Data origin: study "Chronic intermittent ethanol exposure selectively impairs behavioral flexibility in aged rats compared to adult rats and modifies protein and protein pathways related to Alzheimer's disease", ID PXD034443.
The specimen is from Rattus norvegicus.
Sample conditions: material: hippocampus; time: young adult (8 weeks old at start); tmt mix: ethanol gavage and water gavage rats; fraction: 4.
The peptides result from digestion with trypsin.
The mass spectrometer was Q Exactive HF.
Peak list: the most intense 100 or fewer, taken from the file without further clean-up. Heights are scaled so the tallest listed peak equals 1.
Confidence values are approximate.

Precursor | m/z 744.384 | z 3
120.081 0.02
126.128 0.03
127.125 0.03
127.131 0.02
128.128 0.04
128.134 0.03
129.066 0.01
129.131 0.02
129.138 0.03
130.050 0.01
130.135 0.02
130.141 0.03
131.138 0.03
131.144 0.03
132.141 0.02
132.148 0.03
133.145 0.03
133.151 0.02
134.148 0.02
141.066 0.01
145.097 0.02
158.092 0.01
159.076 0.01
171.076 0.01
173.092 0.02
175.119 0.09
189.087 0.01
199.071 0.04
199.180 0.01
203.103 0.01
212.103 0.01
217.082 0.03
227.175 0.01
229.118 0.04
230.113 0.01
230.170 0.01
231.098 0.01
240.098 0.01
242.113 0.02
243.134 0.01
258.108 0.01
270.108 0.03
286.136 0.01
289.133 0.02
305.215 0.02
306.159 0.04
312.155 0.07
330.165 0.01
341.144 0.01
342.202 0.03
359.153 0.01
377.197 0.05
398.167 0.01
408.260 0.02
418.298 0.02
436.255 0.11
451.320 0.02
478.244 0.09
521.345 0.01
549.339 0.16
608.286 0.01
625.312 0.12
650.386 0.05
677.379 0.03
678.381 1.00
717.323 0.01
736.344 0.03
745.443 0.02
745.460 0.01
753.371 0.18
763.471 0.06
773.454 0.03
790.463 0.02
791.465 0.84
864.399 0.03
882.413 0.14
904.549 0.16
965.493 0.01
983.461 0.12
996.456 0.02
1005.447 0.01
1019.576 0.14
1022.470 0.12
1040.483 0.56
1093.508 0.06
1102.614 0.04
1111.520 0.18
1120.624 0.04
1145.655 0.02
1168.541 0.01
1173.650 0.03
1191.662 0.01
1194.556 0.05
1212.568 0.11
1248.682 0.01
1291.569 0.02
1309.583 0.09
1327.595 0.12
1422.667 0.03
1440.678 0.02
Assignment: [TMTpro]-MLEILDTAGTEQFTAMR
How sure: 0.99
Not ruled out: n/a
Modified residues: a TMTpro tag on the N-terminus | Molecular formula: C90[13C]7H160N22[15N]2O31S2 | Explained intensity: 95% | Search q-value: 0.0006 | Stretches of unproven order: none
Peak labels: imm(F) 120.08 | reporter 126.13 | reporter 127.13 | reporter 127.13 | reporter 128.13 | reporter 128.13 | int AG 129.07 | reporter 129.13 | reporter 129.14 | reporter 130.14 | reporter 130.14 | reporter 131.14 | reporter 131.14 | reporter 132.14 | reporter 132.15 | reporter 133.15 | reporter 133.15 | reporter 134.15 | int GT-H2O 141.07 | int TA-CO 145.10 | y1-NH3 158.09 | int GT 159.08 | int TA 173.09 | y1 175.12 | int DT-CO 189.09 | int DT-H2O 199.07 | int IL-CO 199.18 | int TE-CO 203.10 | int TAG-H2O 212.10 | int DT 217.08 | int IL 227.18 | int LD 229.12 | int TAG 230.11 | int TE 231.10 | int EQ-H2O 240.10 | int LE 243.13 | int EQ 258.11 | y2-NH3 289.13 | whole tag 305.22 | y2 306.16 | int LDT-H2O 312.16 | int LDT 330.17 | int TEQ-H2O 341.14 | int ILD 342.20 | int TEQ 359.15 | y3 377.20 | a1 408.26 | b1 436.26 | y4 478.24 | a2 521.35 | b2 549.34 | y5-NH3 608.29 | y5 625.31 | a3 650.39 | b3 678.38 | y6-NH3 736.34 | y6 753.37 | a4 763.47 | b4-H2O 773.45 | b4 791.47 | y7-H2O 864.40 | y7 882.41 | b5 904.55 | y8 983.46 | b6 1019.58 | y9-H2O 1022.47 | y9 1040.48 | y10-H2O 1093.51 | b7-H2O 1102.61 | y10 1111.52 | b7 1120.62 | b8-H2O 1173.65 | b8 1191.66 | y11-H2O 1194.56 | y11 1212.57 | b9 1248.68 | y12-H2O 1309.58 | y12 1327.60 | y13-H2O 1422.67 | y13 1440.68